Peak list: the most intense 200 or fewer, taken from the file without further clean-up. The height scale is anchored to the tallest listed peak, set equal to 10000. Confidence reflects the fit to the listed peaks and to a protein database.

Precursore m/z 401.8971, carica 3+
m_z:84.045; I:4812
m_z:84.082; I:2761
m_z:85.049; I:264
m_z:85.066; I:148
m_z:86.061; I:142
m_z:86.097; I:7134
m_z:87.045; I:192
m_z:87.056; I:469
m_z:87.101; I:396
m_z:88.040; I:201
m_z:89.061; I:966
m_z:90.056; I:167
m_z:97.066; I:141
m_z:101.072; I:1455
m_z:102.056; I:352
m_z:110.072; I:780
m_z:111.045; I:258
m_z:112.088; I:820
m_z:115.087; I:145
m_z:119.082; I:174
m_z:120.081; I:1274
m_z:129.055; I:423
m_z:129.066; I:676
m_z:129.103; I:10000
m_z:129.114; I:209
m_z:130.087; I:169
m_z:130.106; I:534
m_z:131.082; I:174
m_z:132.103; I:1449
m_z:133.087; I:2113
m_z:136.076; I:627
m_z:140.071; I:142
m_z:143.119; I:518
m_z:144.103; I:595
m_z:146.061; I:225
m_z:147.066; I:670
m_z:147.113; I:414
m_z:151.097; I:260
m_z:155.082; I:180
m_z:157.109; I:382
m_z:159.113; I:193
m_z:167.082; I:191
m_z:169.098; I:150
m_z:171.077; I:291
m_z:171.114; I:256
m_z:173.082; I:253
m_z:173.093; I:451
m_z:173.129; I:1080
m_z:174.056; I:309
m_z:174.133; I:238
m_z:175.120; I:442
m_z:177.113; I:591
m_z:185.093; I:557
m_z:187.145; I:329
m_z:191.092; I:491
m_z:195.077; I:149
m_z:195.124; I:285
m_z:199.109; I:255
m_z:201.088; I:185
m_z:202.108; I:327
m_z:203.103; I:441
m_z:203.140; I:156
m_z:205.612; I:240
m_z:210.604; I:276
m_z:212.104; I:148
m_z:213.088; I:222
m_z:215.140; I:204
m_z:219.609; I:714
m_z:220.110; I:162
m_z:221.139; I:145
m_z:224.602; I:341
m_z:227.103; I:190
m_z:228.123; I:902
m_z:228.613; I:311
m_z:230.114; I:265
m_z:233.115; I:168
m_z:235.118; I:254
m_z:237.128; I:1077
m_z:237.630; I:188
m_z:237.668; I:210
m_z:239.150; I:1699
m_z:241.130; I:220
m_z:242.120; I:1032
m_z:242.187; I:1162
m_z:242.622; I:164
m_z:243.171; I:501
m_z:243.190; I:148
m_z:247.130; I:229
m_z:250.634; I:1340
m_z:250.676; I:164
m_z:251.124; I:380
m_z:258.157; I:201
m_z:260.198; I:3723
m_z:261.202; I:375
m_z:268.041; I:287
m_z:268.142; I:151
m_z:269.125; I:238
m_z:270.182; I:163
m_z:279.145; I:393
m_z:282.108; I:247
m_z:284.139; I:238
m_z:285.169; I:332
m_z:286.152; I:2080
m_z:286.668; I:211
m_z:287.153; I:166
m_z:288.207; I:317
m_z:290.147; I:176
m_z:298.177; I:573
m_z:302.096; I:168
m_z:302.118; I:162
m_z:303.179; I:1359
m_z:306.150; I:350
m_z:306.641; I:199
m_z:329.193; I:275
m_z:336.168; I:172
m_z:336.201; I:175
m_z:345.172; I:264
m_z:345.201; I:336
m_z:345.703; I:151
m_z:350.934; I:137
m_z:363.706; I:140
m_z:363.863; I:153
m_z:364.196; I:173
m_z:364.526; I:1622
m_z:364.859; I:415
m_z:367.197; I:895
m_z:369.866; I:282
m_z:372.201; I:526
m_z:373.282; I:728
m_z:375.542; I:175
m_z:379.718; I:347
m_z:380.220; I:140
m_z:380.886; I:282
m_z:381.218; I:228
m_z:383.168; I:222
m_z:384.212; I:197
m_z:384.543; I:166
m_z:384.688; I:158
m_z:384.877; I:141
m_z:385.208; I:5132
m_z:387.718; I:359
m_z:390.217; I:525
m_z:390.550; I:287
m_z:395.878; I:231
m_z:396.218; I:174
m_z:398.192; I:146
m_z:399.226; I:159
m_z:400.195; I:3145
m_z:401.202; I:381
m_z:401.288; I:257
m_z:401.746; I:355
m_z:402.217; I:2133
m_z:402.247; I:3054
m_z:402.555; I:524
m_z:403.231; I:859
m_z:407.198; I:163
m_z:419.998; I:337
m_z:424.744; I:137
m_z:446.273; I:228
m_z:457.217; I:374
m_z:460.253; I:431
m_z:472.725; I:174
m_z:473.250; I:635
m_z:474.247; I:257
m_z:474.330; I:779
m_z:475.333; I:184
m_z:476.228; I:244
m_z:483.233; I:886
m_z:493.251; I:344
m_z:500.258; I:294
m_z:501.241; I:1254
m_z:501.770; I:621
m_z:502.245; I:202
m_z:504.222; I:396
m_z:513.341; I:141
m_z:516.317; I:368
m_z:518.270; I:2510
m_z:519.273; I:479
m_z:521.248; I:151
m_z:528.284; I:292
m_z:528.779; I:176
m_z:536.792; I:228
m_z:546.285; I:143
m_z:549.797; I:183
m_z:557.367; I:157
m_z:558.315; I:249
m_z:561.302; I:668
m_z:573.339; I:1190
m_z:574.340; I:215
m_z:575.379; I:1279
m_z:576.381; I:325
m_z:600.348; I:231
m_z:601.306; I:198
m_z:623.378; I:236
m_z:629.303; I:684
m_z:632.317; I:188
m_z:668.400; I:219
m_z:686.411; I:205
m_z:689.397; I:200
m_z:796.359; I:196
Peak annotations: 132.103 (y1) | 260.198 (y2) | 373.282 (y3) | 187.145 (y3^2) | 474.330 (y4) | 237.668 (y4^2) | 575.379 (y5) | 286.152 (b2) | 400.195 (b3) | 501.241 (b4) | 251.124 (b4^2) | 629.303 (b5) | 536.792 (b9^2) | 242.187 (y2-H2O) | 243.171 (y2-NH3) | 557.367 (y5-H2O) | 686.411 (y6-NH3) | 268.142 (b2-H2O) | 269.125 (b2-NH3) | 383.168 (b3-NH3) | 483.233 (b4-H2O) | 242.120 (b4-H2O^2) | 306.150 (b5-H2O^2) | 306.641 (b5-NH3^2) | 407.198 (b7-H2O^2) | 528.284 (b9-NH3^2) | 129.114 (a1) | 258.157 (a2) | 372.201 (a3) | 473.250 (a4) | 601.306 (a5) | 396.218 (precursor-NH3^3) | 84.045 (immonium E-H2O) | 84.082 (immonium K-NH3) | 86.097 (immonium L/I) | 87.056 (immonium N) | 101.072 (immonium Q) | 102.056 (immonium E) | 112.088 (immonium R-NH3) | 85.049 (immonium E-H2O isotope) | 87.101 (immonium L/I isotope) | 242.622 (b4-H2O^2 isotope) | 243.190 (y2-H2O isotope) | 261.202 (y2 isotope) | 287.153 (b2 isotope) | 401.202 (b3 isotope) | 475.333 (y4 isotope) | 502.245 (b4 isotope) | 576.381 (y5 isotope)
Proposed sequence: RENTQTTIKL
ID confidence: 99%
Mods: none | Molecular formula: C50H90N16O18 | Monoisotopic mass: 1202.6619 Da | Error: +6.3 ppm | Cleavages seen: 8 of 9 | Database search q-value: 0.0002 | Taxon: Homo sapiens | Observed mass: 1202.669 Da

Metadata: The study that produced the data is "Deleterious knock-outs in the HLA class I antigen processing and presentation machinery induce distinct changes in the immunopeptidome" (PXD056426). The material is from Homo sapiens. Experimental condition: strain: HAP1; material: cultured cells; extract: HLA class I immunopeptides (W6/32 immunoprecipitation). These are peptides measured without any protease digest. Setup: Q Exactive HF, HCD.